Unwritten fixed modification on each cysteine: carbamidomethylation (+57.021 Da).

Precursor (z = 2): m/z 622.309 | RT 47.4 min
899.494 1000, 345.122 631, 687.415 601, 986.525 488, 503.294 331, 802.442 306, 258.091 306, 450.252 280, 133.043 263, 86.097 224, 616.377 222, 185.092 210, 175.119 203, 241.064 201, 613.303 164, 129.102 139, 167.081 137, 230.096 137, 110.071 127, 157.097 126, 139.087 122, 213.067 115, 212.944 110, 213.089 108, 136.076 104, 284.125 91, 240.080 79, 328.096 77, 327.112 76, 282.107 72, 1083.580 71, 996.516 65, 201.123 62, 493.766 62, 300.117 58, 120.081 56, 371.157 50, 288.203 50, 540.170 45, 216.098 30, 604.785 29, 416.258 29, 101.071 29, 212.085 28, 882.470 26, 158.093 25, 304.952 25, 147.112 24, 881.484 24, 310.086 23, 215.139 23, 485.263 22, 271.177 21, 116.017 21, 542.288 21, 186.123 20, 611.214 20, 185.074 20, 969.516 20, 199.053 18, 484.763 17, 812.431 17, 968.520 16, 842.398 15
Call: CPSPDALSQIR
Assignment confidence: 0.99
Mods: only the fixed ones
Molecular formula: C51H86N16O18S
Theoretical neutral mass: 1242.6027 Da
Explained intensity: 82%
Bonds covered: 10 of 10
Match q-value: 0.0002
Protein: Vitellogenin domain-containing protein (DPMN_105049, A0A9D4HE65)
Organism: Dreissena polymorpha
Neutral mass: 1242.603 Da
Order not shown by the fragments: none
Matched peaks:
86.097	imm. L/I
101.071	imm. Q
133.043	a1
157.097	internal PS-CO
158.093	y1-NH3
167.081	internal PS-H2O
175.119	y1
185.092	internal PS
201.123	internal LS
213.089	internal PD
216.098	internal SQ
230.096	a2
240.080	b2-H2O
258.091	b2
271.177	y2-NH3
282.107	internal SPD-H2O
284.125	internal PDA
288.203	y2
300.117	internal SPD
327.112	b3-H2O
345.122	b3
371.157	internal SPDA
416.258	y3
450.252	y8^2+
484.763	y9-H2O^2+
493.766	y9^2+
503.294	y4
542.288	y10^2+
613.303	parent-H2O^2+
616.377	y5
687.415	y6
802.442	y7
881.484	y8-H2O
882.470	y8-NH3
899.494	y8
968.520	y9-H2O
986.525	y9
1083.580	y10

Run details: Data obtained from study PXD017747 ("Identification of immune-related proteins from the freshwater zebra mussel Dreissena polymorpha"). Derived from Dreissena polymorpha. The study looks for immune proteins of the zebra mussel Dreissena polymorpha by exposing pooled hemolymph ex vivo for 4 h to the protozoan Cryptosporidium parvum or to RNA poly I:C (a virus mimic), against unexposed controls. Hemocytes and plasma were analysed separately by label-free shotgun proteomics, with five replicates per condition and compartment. Protein digestion was performed with trypsin. The mass spectrometer was Q Exactive HF.